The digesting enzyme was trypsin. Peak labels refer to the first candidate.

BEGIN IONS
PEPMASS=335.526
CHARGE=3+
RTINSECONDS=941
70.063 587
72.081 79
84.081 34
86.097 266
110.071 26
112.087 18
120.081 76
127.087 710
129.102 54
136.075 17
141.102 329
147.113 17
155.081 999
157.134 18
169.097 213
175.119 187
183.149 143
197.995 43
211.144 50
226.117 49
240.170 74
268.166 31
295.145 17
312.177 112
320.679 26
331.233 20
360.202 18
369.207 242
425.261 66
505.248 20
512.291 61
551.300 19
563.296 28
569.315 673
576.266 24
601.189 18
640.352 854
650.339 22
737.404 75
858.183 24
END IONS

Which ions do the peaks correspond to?
175.119 [y1], 312.177 [y2], 425.261 [y3], 512.291 [y4], 569.315 [y5], 640.352 [y6], 320.679 [y6^2], 737.404 [y7], 369.207 [y7^2], 155.081 [b2], 268.166 [b3], 551.300 [y5-H2O], 360.202 [y7-H2O^2], 127.087 [a2], 240.170 [a3], 141.102 [PA-CO internal], 169.097 [PA internal], 183.149 [PL-CO internal], 211.144 [PL internal], 226.117 [PAG internal], 563.296 [PAGSLH internal], 86.097 [Imm-L/I], 110.071 [Imm-H], 112.087 [Imm-R-NH3]

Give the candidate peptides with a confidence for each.
1) GPLPAGSLHR (high, 99%)